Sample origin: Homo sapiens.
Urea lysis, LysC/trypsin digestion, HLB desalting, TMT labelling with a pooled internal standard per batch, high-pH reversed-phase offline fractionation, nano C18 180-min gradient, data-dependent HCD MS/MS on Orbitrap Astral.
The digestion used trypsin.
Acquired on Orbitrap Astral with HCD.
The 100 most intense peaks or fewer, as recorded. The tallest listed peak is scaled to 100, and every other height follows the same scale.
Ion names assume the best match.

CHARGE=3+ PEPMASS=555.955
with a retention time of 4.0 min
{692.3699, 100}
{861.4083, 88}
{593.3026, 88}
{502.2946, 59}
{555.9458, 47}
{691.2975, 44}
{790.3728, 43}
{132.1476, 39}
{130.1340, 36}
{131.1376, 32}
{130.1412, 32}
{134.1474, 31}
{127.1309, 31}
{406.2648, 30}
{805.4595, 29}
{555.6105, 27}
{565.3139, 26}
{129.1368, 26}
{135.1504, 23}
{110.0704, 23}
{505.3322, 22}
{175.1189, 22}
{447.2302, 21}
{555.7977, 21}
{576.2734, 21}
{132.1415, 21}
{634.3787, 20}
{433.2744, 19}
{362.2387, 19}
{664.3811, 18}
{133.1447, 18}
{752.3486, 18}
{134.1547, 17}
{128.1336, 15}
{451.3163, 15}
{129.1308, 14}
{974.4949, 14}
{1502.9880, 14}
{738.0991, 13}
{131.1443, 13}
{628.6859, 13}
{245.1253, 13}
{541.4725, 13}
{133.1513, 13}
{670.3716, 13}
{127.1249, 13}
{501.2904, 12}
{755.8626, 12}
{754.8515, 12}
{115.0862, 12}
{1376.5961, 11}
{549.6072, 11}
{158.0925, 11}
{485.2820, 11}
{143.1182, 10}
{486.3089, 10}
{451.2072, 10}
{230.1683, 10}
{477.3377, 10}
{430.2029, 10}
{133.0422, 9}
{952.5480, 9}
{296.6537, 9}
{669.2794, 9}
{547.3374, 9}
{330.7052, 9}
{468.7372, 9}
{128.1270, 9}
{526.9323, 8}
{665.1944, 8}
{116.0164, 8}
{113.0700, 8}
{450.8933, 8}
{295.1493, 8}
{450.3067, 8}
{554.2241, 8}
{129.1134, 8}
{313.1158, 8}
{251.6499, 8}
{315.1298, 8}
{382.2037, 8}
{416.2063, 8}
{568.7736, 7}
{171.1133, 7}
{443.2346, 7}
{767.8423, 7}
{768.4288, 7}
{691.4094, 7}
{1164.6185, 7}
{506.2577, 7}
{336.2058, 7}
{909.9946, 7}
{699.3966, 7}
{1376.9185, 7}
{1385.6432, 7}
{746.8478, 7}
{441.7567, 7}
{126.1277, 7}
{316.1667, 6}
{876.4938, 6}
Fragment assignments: y1 (175.1189); y4 (447.2302); y5 (576.2734); y6 (691.2975); y7 (790.3728); y8 (861.4083); y9 (974.4949); b1 (362.2387); b2 (433.2744); b3 (593.3026); b4 (692.3699); b5 (805.4595); b6 (876.4938); y1-NH3 (158.0925); y2-NH3 (245.1253); y3-NH3 (316.1667); y4-NH3 (430.2029); a3 (565.3139); a4 (664.3811); int(AV-CO) (143.1182); int(AV) (171.1133); int(ENA) (315.1298); R immonium (129.1134); C(cam) immonium (133.0422); reporter ion (126.1277); reporter ion (127.1249); reporter ion (127.1309); reporter ion (128.1270); reporter ion (128.1336); reporter ion (129.1308); reporter ion (129.1368); reporter ion (130.1340); reporter ion (130.1412); reporter ion (131.1376); reporter ion (131.1443); reporter ion (132.1415); reporter ion (132.1476); reporter ion (133.1447); reporter ion (133.1513); reporter ion (134.1474); reporter ion (134.1547); reporter ion (135.1504)
Ranking:
1. (tmtpro)-GAC(cam)VLAVDENASR (confidence 0.99)
PTMs: a TMTpro tag on the N-terminus and carbamidomethylation on C3
Formula: C62[13C]7H117N19[15N]2O24S
Intensity explained: 59%
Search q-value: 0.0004
Source protein: Serine/threonine-protein phosphatase 6 regulatory ankyrin repeat subunit B (ANKRD44, Q8N8A2)
Precursor neutral mass: 1664.843 Da
Residues whose order the peaks leave open: N10-S12